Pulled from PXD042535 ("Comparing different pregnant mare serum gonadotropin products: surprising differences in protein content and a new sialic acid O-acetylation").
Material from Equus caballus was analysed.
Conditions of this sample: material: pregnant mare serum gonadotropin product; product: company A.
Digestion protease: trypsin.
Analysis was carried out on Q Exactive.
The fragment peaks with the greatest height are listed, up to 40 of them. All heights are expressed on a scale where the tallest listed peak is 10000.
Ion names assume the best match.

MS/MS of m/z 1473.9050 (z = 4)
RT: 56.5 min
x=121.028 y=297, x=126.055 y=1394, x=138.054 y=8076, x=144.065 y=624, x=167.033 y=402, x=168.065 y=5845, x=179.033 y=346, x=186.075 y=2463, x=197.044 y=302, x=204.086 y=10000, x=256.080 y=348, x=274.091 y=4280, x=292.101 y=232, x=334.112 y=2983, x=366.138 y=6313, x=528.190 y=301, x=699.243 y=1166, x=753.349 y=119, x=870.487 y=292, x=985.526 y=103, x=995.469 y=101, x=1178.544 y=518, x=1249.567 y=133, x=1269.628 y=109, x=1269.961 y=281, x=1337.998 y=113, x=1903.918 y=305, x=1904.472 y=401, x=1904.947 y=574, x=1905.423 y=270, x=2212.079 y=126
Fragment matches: -
Top candidate: unidentified